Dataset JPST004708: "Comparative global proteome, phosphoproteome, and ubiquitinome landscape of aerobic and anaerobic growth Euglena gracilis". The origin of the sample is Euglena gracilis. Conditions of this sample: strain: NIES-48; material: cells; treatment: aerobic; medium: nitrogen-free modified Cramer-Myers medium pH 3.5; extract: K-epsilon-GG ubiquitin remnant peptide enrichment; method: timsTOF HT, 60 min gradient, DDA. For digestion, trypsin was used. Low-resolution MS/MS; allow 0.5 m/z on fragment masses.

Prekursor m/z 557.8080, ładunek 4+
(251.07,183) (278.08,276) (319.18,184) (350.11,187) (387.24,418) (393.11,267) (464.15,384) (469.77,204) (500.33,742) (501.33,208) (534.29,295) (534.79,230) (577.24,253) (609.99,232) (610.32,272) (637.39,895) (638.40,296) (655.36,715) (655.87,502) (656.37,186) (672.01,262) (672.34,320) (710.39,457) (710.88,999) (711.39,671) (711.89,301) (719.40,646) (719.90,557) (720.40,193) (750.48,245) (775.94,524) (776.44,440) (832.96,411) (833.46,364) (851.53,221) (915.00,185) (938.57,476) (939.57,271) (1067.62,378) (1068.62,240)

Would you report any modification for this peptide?
Yes (a diglycine remnant of ubiquitin on K9).

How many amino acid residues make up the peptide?
Residue count: 18.

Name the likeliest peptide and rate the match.
1. TLADYNIQK[GG]ESTLHLVLR | 0.99

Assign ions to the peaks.
637.39 is y5; 500.33 is y4; 655.36 is y10²⁺; 719.40 is y11²⁺; 775.94 is y12²⁺; 938.57 is y8; 387.24 is y3; 832.96 is y13²⁺; 1067.62 is y9; 672.34 is y16³⁺; 638.40 is y5+i; 534.29 is y9²⁺; 610.32 is y14³⁺; 939.57 is y8+i; 577.24 is b14³⁺; 750.48 is y6; 1068.62 is y9+i; 851.53 is y7; 501.33 is y4+i; 469.77 is y8²⁺; 915.00 is y14²⁺; 319.18 is y5²⁺